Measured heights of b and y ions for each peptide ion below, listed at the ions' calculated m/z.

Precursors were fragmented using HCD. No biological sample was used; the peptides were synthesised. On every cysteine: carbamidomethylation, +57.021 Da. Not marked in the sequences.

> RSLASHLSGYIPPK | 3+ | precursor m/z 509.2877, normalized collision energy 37
147.113 28 y1
171.113 7 y3^2
244.140 4 b2
244.166 63 y2
326.680 50 b6^2
341.218 100 y3
383.222 22 b7^2
426.738 23 b8^2
428.262 10 b4
454.302 3 y4
455.249 90 b9^2
515.294 49 b5
536.780 50 b10^2
593.322 6 b11^2
652.353 36 b6
674.387 3 y6
685.377 9 y13^2
761.419 8 y7
765.437 3 b7
874.503 2 y8
909.490 6 b9
1072.553 10 b10

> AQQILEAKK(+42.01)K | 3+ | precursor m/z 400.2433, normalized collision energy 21
147.113 1 y1
200.103 30 b2
258.679 11 y4^2
317.218 2 y2
323.200 4 y5^2
328.162 4 b3
379.742 12 y6^2
436.284 23 y7^2
441.246 2 b4
445.313 2 y3
500.314 100 y8^2
516.350 6 y4
554.330 1 b5
564.343 13 y9^2
645.393 7 y5
758.477 12 y6
871.561 2 y7

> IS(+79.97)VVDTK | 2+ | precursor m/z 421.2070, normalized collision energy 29
147.113 15 y1
248.160 100 y2
281.090 6 b2
363.187 32 y3
462.256 27 y4
561.324 17 y5
728.323 16 y6

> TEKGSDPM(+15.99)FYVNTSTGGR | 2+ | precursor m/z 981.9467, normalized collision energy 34
175.119 10 y1
231.098 15 b2
232.140 5 y2
289.162 13 y3
359.193 8 b3
390.210 13 y4
416.214 21 b4
477.242 18 y5
503.246 15 b5
578.289 21 y6
618.273 100 b6
673.314 13 y12^2
692.332 51 y7
715.326 5 b7
791.401 41 y8
866.902 15 y16^2
954.464 49 y9
1101.532 51 y10
1345.620 72 y12
1604.701 10 y15

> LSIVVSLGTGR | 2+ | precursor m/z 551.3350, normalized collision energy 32
175.119 13 y1
201.123 45 b2
314.207 35 b3
333.188 12 y3
390.210 11 y4
413.276 11 b4
503.294 7 y5
590.326 42 y6
689.394 100 y7
788.462 77 y8
901.547 21 y9
988.579 9 y10

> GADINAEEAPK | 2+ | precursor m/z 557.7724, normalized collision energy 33
129.066 33 b2
147.113 17 y1
244.093 90 b3
244.166 100 y2
315.203 30 y3
357.177 8 b4
379.688 2 y7^2
444.245 14 y4
471.220 2 b5
542.257 3 b6
573.288 22 y5
644.325 41 y6
758.368 89 y7
871.452 16 y8
986.479 18 y9

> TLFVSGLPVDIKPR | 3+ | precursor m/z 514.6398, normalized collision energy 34
175.119 6 y1
215.139 40 b2
257.179 1 y4^2
272.172 8 y2
314.692 3 y5^2
362.207 7 b3
364.227 3 y6^2
400.267 7 y3
412.753 67 y7^2
469.295 4 y8^2
497.806 3 y9^2
513.351 17 y4
541.322 12 y10^2
590.856 3 y11^2
628.378 22 y5
664.390 3 y12^2
727.446 10 y6
824.499 100 y7
994.604 8 y9
1081.636 25 y10